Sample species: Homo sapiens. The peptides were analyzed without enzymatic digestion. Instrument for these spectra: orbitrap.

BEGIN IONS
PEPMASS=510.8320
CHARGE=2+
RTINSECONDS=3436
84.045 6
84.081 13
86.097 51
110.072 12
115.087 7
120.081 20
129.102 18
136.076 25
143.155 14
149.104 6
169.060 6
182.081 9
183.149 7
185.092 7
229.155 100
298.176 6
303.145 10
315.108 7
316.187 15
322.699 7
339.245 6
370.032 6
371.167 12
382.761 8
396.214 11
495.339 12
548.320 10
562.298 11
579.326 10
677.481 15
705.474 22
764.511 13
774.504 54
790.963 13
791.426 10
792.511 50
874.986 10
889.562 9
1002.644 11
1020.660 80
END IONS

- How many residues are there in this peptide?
  9 residues.

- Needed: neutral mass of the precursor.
  The expression (m/z − 1.00728) × 2 evaluates to 1019.649 Da.

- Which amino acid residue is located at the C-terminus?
  That is leucine or isoleucine (L/I).

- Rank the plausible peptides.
  RPLKPLSPL
ID confidence: 99%
Other possibilities: none

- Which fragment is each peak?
  imm K-NH3 = 84.081; imm L/I = 86.097; internal-SP = 185.092; y2+ = 229.155; y3-H2O+ = 298.176; y3+ = 316.187; b4+ = 495.339; a6+ = 677.481; b6+ = 705.474; a7+ = 764.511; b7-H2O+ = 774.504; b7+ = 792.511; b8+ = 889.562; precursor+ = 1020.660

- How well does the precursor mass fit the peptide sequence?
  The calculated m/z equals 510.8319; accordingly, the error equals +0.3 ppm.

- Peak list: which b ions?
  b4, b6, b7 and b8.

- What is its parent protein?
  6-phosphofructo-2-kinase/fructose-2,6-bisphosphatase 2 (PFKFB2, O60825), residues 487 to 495.